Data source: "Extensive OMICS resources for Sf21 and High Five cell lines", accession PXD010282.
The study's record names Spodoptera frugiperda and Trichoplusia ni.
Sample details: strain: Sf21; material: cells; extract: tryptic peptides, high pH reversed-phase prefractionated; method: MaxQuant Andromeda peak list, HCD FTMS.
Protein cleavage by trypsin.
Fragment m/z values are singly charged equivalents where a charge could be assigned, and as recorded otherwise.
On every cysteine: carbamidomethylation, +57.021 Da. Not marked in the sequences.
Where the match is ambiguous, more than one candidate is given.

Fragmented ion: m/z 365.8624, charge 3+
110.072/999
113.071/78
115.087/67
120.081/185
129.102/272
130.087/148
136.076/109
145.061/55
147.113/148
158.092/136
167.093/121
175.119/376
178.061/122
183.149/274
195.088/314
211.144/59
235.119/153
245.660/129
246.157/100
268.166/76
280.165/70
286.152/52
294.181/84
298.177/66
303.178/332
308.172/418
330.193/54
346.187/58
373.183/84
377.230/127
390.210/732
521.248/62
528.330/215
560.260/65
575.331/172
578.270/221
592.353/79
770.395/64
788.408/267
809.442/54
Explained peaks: 110.072 = H immonium, 145.061 = internal-SG, 158.092 = y1-NH3, 167.093 = internal-GH-CO, 175.119 = y1, 183.149 = internal-PI-CO, 195.088 = internal-GH, 211.144 = internal-PI, 235.119 = internal-HP, 246.157 = y2, 268.166 = internal-PIG, 286.152 = y3-NH3, 303.178 = y3, 308.172 = b3, 373.183 = y4-NH3, 390.210 = y4, 521.248 = y5, 560.260 = y6-H2O, 575.331 = b6, 578.270 = y6, 770.395 = y8-H2O, 788.408 = y8
Proposed sequence: LGHPIGMSGAR
Estimated confidence: very strong, 99%
Mods: none
Molecular formula: C46H78N16O13S
Precursor error: -0.1 ppm
Intensity explained: 71%
Bonds covered: 7 of 10